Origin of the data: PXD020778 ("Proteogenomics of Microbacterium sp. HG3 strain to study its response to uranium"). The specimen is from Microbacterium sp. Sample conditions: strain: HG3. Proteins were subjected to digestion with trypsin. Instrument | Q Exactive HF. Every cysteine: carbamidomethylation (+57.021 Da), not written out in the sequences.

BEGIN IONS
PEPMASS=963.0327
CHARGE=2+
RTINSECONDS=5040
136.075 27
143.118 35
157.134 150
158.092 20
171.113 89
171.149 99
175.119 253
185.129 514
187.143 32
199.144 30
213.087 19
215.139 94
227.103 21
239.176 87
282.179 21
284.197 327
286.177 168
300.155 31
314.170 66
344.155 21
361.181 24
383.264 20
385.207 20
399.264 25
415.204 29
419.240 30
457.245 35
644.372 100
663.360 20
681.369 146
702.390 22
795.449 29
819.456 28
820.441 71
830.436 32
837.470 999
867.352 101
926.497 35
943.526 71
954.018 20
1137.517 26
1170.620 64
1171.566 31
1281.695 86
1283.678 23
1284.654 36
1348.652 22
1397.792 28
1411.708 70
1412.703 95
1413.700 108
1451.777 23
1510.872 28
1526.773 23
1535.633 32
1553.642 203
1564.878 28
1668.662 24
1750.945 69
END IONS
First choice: SGNRLNLNLLGEAVLGER
Confidence: good, 90%
Lower-ranked matches: -
Chemical formula: C81H141N27O27; Precursor error: +0.9 ppm; Intensity explained: 18%; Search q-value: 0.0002; Residues whose order the peaks leave open: S1-R4, N6-L9, G11-E12, A13-V14, G16-E17
Fragment annotation:
175.119 y1
644.372 y6
1281.695 b12
943.526 y9
1750.945 b17
926.497 y9-NH3
457.245 y4-NH3
830.436 y8
415.204 b4
1397.792 y13
1510.872 y14
1564.878 b15
361.181 y3
1451.777 b14
344.155 y3-NH3
954.018 p-H2O^2
158.092 y1-NH3